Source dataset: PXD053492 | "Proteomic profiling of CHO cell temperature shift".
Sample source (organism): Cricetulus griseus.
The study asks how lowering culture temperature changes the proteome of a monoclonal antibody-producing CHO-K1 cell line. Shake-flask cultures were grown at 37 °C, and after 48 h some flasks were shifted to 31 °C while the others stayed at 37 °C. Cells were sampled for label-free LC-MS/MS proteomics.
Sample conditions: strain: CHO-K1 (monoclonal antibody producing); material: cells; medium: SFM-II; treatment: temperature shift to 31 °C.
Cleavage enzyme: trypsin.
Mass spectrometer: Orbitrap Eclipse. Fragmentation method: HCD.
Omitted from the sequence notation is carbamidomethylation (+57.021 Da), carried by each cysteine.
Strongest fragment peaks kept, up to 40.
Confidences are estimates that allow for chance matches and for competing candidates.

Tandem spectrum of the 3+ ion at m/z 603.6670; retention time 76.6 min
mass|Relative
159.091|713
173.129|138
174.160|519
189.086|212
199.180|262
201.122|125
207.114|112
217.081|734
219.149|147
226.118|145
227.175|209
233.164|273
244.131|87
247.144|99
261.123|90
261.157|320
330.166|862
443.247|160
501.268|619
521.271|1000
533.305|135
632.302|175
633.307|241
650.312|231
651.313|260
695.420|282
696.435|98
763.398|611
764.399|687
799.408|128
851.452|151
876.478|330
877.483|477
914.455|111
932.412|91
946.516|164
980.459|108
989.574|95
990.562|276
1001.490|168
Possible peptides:
1. GIKPLWISGENIPQEK (fairly confident)
Mods: none
Molecular formula: C83H133N21O24
Mass error: -2.2 ppm
Order taken from the database: I2-W6, G9-I12, P13-K16
Ions assigned: 501.268 = y4; 914.455 = y8; 1001.490 = y9; 876.478 = y15(2+); 695.420 = b6; 159.091 = Imm-W
Likely co-fragmented peptide: TDLLLEPYNK (2+), giving 217.081 = b2; 261.157 = y2; 330.166 = b3; 443.247 = b4; 521.271 = y4; 650.312 = y5; 763.398 = y6